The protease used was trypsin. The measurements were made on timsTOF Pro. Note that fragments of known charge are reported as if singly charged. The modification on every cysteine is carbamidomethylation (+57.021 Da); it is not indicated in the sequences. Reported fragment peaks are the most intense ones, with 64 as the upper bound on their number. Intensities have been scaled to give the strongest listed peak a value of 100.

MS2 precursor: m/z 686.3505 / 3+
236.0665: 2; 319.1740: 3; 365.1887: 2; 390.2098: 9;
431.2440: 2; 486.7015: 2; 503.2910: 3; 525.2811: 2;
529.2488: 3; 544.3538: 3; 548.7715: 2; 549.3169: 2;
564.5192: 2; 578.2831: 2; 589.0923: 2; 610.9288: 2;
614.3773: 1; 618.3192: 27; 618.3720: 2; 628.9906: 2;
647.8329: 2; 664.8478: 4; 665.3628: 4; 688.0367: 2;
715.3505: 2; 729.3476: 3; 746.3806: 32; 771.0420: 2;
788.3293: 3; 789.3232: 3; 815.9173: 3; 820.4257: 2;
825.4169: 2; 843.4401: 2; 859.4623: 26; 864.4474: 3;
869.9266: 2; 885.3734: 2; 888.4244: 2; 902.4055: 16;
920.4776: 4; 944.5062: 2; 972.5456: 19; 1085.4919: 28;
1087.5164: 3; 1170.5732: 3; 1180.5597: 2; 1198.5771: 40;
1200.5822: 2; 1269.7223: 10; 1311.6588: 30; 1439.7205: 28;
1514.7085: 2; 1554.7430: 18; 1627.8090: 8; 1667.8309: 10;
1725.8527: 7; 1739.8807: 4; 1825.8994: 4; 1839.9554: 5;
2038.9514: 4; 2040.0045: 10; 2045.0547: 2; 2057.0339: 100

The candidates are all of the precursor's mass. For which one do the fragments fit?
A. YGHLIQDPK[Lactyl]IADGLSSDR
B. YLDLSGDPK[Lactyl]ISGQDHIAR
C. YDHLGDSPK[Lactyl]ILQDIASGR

Answer: C (YDHLGDSPK[Lactyl]ILQDIASGR). Series b and y, matched ions: 0 for A, 0 for B and 18 for C.

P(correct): 90%
Peaks accounted for: 319.1740 y3 +SGR; 390.2098 y4 +A; 503.2910 y5 +I; 618.3192 y6 +D; 746.3806 y7 +Q; 859.4623 y8 +L; 972.5456 y9 +I; 1269.7223 y11 +PK[Lactyl]; 788.3293 b7; 885.3734 b8 +P; 1085.4919 b9 +K[Lactyl]; 1198.5771 b10 +I; 1311.6588 b11 +L; 1439.7205 b12 +Q; 1554.7430 b13 +D; 1667.8309 b14 +I; 869.9266 b15^2 +A; 1825.8994 b16 +S; 729.3476 y7-17; 1180.5597 b10-18; 825.4169 b14-18^2; 1170.5732 a10; 2057.0339 precursor